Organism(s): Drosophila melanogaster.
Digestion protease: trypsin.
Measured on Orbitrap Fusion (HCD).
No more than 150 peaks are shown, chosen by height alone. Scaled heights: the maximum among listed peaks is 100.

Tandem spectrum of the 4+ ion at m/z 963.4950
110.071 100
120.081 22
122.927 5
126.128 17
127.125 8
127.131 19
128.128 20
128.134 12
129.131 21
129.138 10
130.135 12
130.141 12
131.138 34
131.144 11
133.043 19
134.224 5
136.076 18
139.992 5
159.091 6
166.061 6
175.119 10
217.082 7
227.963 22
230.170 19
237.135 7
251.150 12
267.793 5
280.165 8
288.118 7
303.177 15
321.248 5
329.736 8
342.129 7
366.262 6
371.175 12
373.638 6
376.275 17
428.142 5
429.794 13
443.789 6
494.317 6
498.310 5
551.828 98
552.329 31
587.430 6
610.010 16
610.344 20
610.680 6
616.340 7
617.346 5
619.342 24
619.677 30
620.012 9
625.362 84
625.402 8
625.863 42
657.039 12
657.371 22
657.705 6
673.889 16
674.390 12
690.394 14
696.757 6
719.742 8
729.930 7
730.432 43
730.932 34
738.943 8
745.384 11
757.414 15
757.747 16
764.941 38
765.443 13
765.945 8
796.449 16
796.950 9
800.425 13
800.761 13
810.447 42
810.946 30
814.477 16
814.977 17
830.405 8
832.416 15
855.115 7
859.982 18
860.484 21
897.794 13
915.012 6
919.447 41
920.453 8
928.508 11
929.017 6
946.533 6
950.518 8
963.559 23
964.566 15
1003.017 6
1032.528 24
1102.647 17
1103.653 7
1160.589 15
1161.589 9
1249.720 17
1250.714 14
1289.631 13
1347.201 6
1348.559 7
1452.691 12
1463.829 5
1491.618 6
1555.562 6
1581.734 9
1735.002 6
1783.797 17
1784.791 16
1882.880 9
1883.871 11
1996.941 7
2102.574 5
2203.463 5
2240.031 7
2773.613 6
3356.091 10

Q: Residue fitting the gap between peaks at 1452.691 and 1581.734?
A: The match is glutamate (E): gap 129.043, residue mass 129.043.

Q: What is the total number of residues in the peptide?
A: It contains 30 residues.

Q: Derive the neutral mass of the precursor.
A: It is 3849.951 Da, since (m/z − 1.00728) × 4 gives that value.

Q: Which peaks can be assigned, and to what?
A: 175.119 y1+; 303.177 y3+; 616.340 y6+; 745.384 y7+; 832.416 y8+; 919.447 y9+; 1032.528 y10+; 1160.589 y11+; 1289.631 y12+; 1452.691 y13+; 1581.734 y14+; 1783.797 y16+; 1882.880 y17+; 587.430 b1+; 329.736 b2++; 429.794 b4++; 494.317 b5++; 1102.647 b6+; 551.828 b6++; 1249.720 b7+; 625.362 b7++; 673.889 b8++; 730.432 b9++; 810.447 b10++; 859.982 b11++; 928.508 b12++; 619.342 b12+++; 657.039 b13+++; 757.414 b16+++; 800.425 b17+++; 897.794 b19+++; 217.082 int SE; 237.135 int VH; 251.150 int HL; 288.118 int SEA; 371.175 int PLC(cam); 110.071 Imm-H; 120.081 Imm-F; 133.043 Imm-C(cam); 136.076 Imm-Y; 230.170 whole tag; 126.128 reporter; 127.125 reporter; 127.131 reporter; 128.128 reporter; 128.134 reporter; 129.131 reporter; 129.138 reporter; 130.135 reporter; 130.141 reporter; 131.138 reporter; 131.144 reporter; 552.329 b6++ 13C; 617.346 y6+ 13C; 619.677 b12+++ 13C; 620.012 b12+++ 13C2; 625.863 b7++ 13C; 657.371 b13+++ 13C; 657.705 b13+++ 13C2; 674.390 b8++ 13C; 730.932 b9++ 13C; 757.747 b16+++ 13C; 800.761 b17+++ 13C; 810.946 b10++ 13C; 860.484 b11++ 13C; 920.453 y9+ 13C; 929.017 b12++ 13C; 1103.653 b6+ 13C; 1161.589 y11+ 13C; 1250.714 b7+ 13C; 1784.791 y16+ 13C; 1883.871 y17+ 13C

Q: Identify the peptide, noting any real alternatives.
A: {"(tmt)-K(tmt)ATVEDFPLC(cam)VHLVSDEYEQLSSEALEAGR": 0.99}

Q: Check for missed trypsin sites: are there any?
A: 1, located after K1.